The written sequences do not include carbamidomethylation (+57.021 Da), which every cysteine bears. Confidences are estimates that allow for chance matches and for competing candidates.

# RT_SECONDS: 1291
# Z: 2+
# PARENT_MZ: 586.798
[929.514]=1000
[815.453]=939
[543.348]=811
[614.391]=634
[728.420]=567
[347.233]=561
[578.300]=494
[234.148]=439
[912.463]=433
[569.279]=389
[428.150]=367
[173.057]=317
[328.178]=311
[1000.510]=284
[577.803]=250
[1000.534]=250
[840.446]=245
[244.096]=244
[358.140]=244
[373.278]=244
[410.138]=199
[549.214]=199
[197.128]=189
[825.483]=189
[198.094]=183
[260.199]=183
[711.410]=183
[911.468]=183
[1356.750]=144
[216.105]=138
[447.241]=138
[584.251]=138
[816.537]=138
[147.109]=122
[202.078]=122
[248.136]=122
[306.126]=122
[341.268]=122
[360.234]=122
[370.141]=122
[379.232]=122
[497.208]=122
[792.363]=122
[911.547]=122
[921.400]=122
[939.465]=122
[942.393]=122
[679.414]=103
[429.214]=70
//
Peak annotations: y9 (929.514), y8 (815.453), y5 (543.348), y6 (614.391), y7 (728.420), y3 (347.233), p-NH3++ (578.300), y2 (234.148), y9-NH3 (912.463), b5-NH3 (428.150), b2 (173.057), p-H2O++ (577.803), y10 (1000.534), b3 (244.096), b4 (358.140), internal PV (197.128), y7-NH3 (711.410), a10 (911.468), b10 (939.465)
Likeliest peptide: DGANSNAPVLSK
How sure: confident
Modified residues: none
Elemental formula: C48H81N15O19
Backbone bonds with an ion: 8 of 11
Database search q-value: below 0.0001
Species: Mus musculus
Measured neutral mass: 1171.581 Da
Order not fixed by the main ion series: D1-G2, P8-V9, S11-K12

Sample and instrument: The analysed material came from Mus musculus. The sample: material: kidney. The sample was digested using trypsin. The instrument was TripleTOF 5600.